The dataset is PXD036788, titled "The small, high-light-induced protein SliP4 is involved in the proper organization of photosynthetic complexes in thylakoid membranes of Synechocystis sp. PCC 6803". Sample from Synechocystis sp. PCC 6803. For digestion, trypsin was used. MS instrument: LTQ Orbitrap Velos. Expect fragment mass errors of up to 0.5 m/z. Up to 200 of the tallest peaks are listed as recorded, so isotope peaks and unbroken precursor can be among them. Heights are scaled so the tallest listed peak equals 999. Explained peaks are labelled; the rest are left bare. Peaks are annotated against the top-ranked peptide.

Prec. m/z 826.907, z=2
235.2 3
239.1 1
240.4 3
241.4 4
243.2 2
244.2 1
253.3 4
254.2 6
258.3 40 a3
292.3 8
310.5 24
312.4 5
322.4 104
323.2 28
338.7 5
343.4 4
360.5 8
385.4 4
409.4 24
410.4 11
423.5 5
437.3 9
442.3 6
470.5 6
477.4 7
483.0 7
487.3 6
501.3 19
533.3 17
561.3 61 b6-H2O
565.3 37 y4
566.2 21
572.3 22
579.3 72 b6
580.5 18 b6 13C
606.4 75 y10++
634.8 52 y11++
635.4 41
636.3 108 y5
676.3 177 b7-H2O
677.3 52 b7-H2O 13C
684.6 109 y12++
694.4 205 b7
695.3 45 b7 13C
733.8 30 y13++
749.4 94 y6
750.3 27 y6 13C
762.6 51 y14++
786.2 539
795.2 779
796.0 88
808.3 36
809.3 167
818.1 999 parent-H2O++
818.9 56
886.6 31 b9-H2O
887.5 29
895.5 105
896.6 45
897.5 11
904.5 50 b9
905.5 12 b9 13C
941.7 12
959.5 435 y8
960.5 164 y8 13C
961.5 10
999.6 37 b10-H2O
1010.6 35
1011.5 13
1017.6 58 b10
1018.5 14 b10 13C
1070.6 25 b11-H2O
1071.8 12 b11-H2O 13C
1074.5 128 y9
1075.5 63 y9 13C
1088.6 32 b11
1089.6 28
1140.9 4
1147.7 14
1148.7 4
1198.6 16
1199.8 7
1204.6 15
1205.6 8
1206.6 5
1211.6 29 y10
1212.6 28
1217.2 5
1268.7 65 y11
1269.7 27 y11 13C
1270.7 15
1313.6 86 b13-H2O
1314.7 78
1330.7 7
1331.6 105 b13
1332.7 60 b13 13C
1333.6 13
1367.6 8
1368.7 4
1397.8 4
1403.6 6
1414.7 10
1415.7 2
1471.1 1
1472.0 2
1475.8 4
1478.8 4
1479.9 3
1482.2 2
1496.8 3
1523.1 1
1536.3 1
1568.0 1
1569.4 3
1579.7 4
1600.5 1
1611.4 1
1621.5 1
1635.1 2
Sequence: EGVVGHDPILAQDM[Oxidation]R - 99%
Molecular formula: C69H113N21O24S | Calculated monoisotopic mass: 1651.7988 Da | Share of listed intensity explained: 58% | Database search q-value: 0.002 | Protein match: NAD(P)H-quinone oxidoreductase chain 5 (ndhF, Q55429) | Location: 368-382 | Organism: Synechocystis sp. | Order not shown by the fragments: P8-I9, Q12-D13, M14-R15